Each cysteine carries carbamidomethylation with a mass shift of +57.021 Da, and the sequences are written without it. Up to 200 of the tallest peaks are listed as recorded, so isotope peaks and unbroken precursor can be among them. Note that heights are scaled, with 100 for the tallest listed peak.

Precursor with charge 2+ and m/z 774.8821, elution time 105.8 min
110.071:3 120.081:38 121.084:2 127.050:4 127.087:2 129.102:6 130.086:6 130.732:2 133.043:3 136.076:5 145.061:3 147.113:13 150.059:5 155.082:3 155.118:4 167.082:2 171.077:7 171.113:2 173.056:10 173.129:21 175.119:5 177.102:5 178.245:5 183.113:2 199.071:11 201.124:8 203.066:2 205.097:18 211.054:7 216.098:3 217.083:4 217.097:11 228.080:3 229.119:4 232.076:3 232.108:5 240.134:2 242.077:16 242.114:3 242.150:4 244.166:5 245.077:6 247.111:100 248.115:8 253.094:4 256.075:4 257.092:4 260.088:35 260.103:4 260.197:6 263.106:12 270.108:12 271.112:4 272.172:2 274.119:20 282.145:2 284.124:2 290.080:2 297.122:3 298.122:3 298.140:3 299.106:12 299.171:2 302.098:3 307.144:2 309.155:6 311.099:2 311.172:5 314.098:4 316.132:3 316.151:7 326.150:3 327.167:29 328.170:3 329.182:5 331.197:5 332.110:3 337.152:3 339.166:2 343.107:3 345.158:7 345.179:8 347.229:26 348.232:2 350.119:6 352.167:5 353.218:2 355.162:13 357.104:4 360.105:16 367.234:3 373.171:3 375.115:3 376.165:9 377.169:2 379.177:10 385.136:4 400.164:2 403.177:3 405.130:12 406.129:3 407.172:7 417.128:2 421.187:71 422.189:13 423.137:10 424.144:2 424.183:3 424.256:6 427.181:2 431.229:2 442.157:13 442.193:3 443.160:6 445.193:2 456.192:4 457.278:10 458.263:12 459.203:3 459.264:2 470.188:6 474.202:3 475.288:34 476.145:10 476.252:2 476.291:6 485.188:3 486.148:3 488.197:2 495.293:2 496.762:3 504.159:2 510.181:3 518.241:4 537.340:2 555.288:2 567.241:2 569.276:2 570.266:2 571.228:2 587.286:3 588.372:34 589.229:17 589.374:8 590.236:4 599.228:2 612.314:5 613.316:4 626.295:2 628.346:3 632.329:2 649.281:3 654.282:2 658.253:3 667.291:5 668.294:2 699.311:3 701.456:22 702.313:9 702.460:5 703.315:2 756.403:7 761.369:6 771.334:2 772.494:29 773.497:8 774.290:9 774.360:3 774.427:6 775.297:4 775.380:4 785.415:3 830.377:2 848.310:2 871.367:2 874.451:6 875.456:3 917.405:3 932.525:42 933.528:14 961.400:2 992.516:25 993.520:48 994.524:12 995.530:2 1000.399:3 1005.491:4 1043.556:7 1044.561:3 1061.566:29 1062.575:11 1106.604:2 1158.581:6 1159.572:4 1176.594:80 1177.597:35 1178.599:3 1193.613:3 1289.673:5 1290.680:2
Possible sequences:
1. GDSIDQ[+0.9840]CALIQSIK (confidence 0.99)
Modified residues: deamidation on Q6; Chemical formula: C64H109N17O25S; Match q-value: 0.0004; Source protein: Collagen alpha-3(VI) chain (COL6A3, P12111); Residues: 2371-2384
Peak annotations: 129.102 (y1-H2O), 130.086 (y1-NH3), 133.043 (imm(C(cam))), 145.061 (a2), 147.113 (y1), 173.056 (b2), 242.077 (b3-H2O), 260.088 (b3), 260.197 (y2), 298.140 (internal-DSI-H2O), 311.172 (internal-IQS-H2O), 316.151 (internal-DSI), 329.182 (internal-IQS), 345.158 (internal-CAL), 345.179 (a4), 347.229 (y3), 348.232 (y3 M+1), 355.162 (b4-H2O), 373.171 (b4), 445.193 (internal-SIDQ[+0.9840]), 457.278 (y4-H2O), 458.263 (y4-NH3), 459.264 (y4-NH3 M+1), 470.188 (b5-H2O), 474.202 (internal-Q[+0.9840]CAL), 475.288 (y4), 476.145 (internal-DQ[+0.9840]CA), 476.291 (y4 M+1), 488.197 (b5), 588.372 (y5), 589.374 (y5 M+1), 599.228 (b6-H2O), 701.456 (y6), 702.460 (y6 M+1), 772.494 (y7), 773.497 (y7 M+1), 848.310 (b8), 932.525 (y8), 933.528 (y8 M+1), 961.400 (b9), 1043.556 (y9-H2O), 1044.561 (y9-H2O M+1), 1061.566 (y9), 1062.575 (y9 M+1), 1158.581 (y10-H2O), 1176.594 (y10), 1177.597 (y10 M+1), 1178.599 (y10 M+2), 1289.673 (y11), 1290.680 (y11 M+1)

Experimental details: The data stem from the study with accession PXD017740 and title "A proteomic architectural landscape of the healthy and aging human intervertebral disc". The origin of the sample is Homo sapiens. Conditions of this sample: material: intervertebral disc; extract: 4M guanidine hydrochloride extract, tryptic peptides; fraction: high pH reversed-phase fraction 2. Protein digestion was performed with trypsin. Spectra from Orbitrap Fusion Lumos, fragmentation method HCD.